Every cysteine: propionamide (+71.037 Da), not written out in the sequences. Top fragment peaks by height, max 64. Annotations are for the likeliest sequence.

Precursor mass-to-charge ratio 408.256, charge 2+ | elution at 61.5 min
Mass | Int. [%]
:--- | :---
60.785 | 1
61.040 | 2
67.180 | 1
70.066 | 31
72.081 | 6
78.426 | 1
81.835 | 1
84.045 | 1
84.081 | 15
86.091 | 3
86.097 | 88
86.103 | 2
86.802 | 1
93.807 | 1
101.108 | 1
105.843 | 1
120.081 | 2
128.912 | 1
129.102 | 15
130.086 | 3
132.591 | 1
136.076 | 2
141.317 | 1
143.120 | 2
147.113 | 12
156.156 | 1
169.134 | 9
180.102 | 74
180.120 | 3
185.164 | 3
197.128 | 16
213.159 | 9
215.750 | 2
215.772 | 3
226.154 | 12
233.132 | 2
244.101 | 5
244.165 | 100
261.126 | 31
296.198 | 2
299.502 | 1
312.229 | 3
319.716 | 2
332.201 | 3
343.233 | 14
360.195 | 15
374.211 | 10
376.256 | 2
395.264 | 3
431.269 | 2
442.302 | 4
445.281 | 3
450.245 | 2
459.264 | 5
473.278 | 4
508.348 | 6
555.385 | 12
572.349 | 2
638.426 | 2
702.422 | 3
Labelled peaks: 147.113 -> y1 +K; 244.165 -> y2 +P; 343.233 -> y3 +V; 442.302 -> y4 +V; 555.385 -> y5 +L; 702.422 -> y6 +M(+15.99); 261.126 -> b2 +LM(+15.99); 374.211 -> b3 +L; 473.278 -> b4 +V; 572.349 -> b5 +V; 129.102 -> y1-H2O; 130.086 -> y1-NH3; 226.154 -> y2-H2O; 638.426 -> y6-CH4SO; 197.128 -> b2-CH4SO; 508.348 -> b5-CH4SO; 233.132 -> a2; 445.281 -> a4; 376.256 -> parent-CH4SO++; 185.164 -> internal LV-CO; 213.159 -> internal LV; 296.198 -> internal VVP; 312.229 -> internal LVV; 360.195 -> internal M(+15.99)LV; 459.264 -> internal M(+15.99)LVV; 70.066 -> imm. P; 72.081 -> imm. V; 84.081 -> imm. K-NH3; 86.097 -> imm. L/I; 101.108 -> imm. K
Candidate: LM(+15.99)LVVPK
Reliability: near certain
Modifications: oxidation on M2
Calculated monoisotopic mass: 814.4986 Da
Intensity explained: 76%
Protein: 50S ribosomal protein L35 (PANT1444_LOCUS186, A0A7S0H8E6)
Observed mass: 814.497 Da
Order taken from the database: none

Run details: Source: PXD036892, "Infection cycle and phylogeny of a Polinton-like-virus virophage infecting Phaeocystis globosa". Conditions of this sample: method: Q Exactive HF. Protein digestion was performed with trypsin. Acquired with HCD fragmentation.